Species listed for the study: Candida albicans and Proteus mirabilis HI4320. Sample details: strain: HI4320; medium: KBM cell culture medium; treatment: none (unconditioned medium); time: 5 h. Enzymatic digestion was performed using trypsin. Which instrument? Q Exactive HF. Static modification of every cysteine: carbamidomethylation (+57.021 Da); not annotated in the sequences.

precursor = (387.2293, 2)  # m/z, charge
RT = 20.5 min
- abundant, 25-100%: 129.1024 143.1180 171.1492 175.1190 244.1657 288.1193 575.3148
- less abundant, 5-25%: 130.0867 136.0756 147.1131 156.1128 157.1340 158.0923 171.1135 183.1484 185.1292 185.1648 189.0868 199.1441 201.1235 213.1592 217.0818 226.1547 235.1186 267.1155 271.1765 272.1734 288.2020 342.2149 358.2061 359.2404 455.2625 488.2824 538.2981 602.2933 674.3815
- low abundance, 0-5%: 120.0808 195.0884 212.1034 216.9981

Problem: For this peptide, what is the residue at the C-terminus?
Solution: Residue: arginine (R).

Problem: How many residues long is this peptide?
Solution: Residues: 7.

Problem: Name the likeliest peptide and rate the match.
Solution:
#1 VVSEAIR (99%)

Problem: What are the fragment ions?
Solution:
175.1190 y1
288.2020 y2
359.2404 y3
488.2824 y4
575.3148 y5
674.3815 y6
199.1441 b2
158.0923 y1-NH3
271.1765 y2-NH3
342.2149 y3-NH3
171.1492 a2
157.1340 int. AI-CO
185.1292 int. AI
189.0868 int. SE-CO
217.0818 int. SE
288.1193 int. SEA

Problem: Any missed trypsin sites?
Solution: The peptide contains none.

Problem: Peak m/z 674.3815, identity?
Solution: The peak at m/z 674.3815 comes from y6, that is, the last 6 residues (VSEAIR), charge 1+.

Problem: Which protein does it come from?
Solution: FAD:protein FMN transferase (apbE, B4EUU0, Proteus mirabilis), residues 100 to 106.

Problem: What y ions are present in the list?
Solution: y1, y2, y3, y4, y5 and y6.